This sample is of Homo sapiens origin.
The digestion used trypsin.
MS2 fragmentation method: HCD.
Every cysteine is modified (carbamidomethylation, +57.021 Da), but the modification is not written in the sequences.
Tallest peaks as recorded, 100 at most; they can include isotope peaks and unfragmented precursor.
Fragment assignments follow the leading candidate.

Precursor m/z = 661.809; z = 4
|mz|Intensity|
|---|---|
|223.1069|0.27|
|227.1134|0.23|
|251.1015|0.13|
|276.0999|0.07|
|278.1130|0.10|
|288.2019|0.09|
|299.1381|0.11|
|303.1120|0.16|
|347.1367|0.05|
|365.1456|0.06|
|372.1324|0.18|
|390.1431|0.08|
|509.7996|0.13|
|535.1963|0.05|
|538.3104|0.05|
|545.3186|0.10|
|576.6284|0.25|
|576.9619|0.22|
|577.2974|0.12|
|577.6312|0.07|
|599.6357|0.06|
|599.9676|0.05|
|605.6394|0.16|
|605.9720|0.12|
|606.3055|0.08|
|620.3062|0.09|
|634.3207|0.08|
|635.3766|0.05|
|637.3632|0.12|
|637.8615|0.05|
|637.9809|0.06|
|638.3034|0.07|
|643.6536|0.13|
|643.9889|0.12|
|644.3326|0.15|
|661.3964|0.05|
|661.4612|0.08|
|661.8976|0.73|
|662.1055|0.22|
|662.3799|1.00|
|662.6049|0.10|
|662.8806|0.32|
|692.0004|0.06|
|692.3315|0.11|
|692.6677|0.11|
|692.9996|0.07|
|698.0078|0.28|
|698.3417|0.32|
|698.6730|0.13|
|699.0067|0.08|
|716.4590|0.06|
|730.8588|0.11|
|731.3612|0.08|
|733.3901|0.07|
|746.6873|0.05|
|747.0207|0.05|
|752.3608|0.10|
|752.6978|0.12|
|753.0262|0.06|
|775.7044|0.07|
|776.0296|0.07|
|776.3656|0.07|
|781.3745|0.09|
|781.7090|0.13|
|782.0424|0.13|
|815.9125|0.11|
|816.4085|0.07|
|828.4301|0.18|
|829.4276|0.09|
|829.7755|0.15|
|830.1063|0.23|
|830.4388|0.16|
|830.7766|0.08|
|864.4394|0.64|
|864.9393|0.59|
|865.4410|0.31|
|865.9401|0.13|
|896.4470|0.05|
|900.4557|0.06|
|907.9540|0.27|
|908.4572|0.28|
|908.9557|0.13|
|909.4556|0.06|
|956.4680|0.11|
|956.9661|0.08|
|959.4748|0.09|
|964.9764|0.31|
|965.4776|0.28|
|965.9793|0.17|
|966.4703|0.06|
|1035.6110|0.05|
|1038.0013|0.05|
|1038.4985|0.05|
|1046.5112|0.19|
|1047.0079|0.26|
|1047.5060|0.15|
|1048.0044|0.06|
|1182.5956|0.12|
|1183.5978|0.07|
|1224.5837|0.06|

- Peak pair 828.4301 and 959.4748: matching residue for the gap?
  Between the peaks lies a gap of 131.0447, matching methionine (M), for which the residue mass is 131.0405.

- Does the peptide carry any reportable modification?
  Yes. To report: carbamylation on the N-terminus.

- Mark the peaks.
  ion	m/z
int. SY-CO	223.11
int. SY	251.10
int. GMS	276.10
int. YN	278.11
b3	303.11
int. YNS-H2O	347.14
int. YNS	365.15
b4-H2O	372.13
b4	390.14
b5-H2O	535.20
y16(3+)	576.63
y16(3+) isotope	576.96
y16(3+) 2nd isotope	577.30
y16(3+) 3rd isotope	577.63
y17(3+)	605.64
y17(3+) isotope	605.97
y17(3+) 2nd isotope	606.31
y18(3+)	643.65
y18(3+) isotope	643.99
y19(3+)	698.01
y19(3+) isotope	698.34
y19(3+) 2nd isotope	698.67
y19(3+) 3rd isotope	699.01
y13(2+)	730.86
y13(2+) isotope	731.36
y20(3+)	752.36
y20(3+) isotope	752.70
y20(3+) 2nd isotope	753.03
y21(3+)	781.37
y21(3+) isotope	781.71
y21(3+) 2nd isotope	782.04
y15(2+)	815.91
y15(2+) isotope	816.41
y8	828.43
y8 isotope	829.43
y16(2+)	864.44
y16(2+) isotope	864.94
y16(2+) 2nd isotope	865.44
y16(2+) 3rd isotope	865.94
y17(2+)	907.95
y17(2+) isotope	908.46
y17(2+) 2nd isotope	908.96
y17(2+) 3rd isotope	909.46
y18-NH3(2+)	956.47
y18-NH3(2+) isotope	956.97
y9	959.47
y18(2+)	964.98
y18(2+) isotope	965.48
y18(2+) 2nd isotope	965.98
y19-NH3(2+)	1038.00
y19-NH3(2+) isotope	1038.50
y19(2+)	1046.51
y19(2+) isotope	1047.01
y19(2+) 2nd isotope	1047.51
y19(2+) 3rd isotope	1048.00
y11	1224.58

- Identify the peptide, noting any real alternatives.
  1. [Carbamyl]-AGMSYYNSPGLHVQHMGTSHGITR (99%)

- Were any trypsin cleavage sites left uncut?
  The peptide contains none.

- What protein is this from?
  Coiled-coil domain-containing protein 6 (CCDC6, Q16204), residues 388 to 411.

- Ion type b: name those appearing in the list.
  b3 and b4.